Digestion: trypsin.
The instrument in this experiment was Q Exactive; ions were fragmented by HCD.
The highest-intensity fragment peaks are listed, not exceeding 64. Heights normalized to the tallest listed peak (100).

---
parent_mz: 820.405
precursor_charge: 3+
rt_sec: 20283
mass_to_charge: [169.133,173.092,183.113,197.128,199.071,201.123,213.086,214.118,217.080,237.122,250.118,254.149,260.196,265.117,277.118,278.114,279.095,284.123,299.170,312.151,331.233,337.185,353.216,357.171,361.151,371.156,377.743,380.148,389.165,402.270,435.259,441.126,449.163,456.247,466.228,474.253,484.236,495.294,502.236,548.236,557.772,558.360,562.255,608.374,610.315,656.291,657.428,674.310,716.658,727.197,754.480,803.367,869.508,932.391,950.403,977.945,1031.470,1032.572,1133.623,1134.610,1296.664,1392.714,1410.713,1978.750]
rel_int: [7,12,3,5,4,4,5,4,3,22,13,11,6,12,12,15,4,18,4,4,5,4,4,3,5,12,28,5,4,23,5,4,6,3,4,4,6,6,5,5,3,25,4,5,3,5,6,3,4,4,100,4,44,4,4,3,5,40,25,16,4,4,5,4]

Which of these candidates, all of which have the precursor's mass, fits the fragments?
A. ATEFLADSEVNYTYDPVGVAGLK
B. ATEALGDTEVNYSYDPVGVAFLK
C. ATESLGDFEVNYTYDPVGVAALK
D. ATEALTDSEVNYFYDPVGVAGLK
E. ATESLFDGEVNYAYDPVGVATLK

Best fit: C
b and y ions matched to peaks: 2 for A, 2 for B, 16 for C, 2 for D and 7 for E.

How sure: 99%
Assignments: 169.133 is PV-CO internal | 173.092 is b2 | 183.113 is SL-H2O internal | 197.128 is PV internal | 199.071 is ES-H2O internal | 201.123 is SL internal | 213.086 is DP internal | 214.118 is VN internal | 217.080 is ES internal | 237.122 is YT-CO internal | 250.118 is NY-CO internal | 254.149 is PVG internal | 260.196 is y2 | 265.117 is YT internal | 277.118 is FE internal | 278.114 is NY internal | 279.095 is YD internal | 284.123 is b3-H2O | 299.170 is GVAA internal | 331.233 is y3 | 353.216 is PVGV internal | 371.156 is b4-H2O | 377.743 is y8++ | 389.165 is b4 | 402.270 is y4 | 435.259 is y9++ | 449.163 is GDFE internal | 484.236 is b5-H2O | 495.294 is PVGVAA internal | 558.360 is y6 | 656.291 is b7-H2O | 657.428 is y7 | 754.480 is y8 | 803.367 is b8-H2O | 869.508 is y9 | 932.391 is b9-H2O | 950.403 is b9 | 1031.470 is b10-H2O | 1032.572 is y10 | 1133.623 is y11 | 1296.664 is y12 | 1392.714 is y13-H2O | 1410.713 is y13